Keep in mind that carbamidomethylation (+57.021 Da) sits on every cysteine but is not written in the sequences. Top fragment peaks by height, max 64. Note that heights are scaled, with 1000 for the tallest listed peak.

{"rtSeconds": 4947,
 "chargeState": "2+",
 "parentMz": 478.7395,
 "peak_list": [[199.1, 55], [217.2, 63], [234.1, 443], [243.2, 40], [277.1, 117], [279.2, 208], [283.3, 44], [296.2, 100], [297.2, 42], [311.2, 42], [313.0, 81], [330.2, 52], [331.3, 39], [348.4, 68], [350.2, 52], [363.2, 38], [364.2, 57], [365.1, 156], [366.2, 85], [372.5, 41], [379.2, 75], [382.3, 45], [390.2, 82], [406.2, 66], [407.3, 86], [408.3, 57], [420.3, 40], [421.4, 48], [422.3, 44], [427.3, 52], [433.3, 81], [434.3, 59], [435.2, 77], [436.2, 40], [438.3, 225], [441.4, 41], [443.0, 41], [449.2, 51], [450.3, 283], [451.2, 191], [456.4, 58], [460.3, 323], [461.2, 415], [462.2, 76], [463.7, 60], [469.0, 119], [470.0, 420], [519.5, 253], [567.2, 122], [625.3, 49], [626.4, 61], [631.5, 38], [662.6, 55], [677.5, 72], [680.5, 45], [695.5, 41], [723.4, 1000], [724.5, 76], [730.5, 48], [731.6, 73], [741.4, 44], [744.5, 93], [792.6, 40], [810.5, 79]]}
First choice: YLLEGFSQ (prob. 98%)
Modified residues: none; Formula: C45H65N9O14; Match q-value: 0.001; Taxon: Myxococcus xanthus; Neutral mass: 955.464 Da; Specificity: one end was not made by the enzyme; Residues whose order the peaks leave open: Y1-L2, G5-F6
Explained peaks:
234.1	y2
438.3	y4
567.2	y5
277.1	b2
390.2	b3
723.4	b6
810.5	b7
363.2	y3-H2O
364.2	y3-NH3
470.0	prec-H2O^2
724.5	b6 13C

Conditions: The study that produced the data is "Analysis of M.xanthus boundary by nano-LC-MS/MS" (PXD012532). The sample was sourced from Myxococcus xanthus DK 1622. Experimental condition: strain: DK1622; material: colony cells from interaction zone; medium: CTT agar (1.5%); pairing: wild type with wild type (non-boundary); genotype: wild type. enzyme=trypsin. Note that the data were acquired on LTQ Orbitrap Velos with CID fragmentation. Fragment m/z values are accurate only to about 0.5.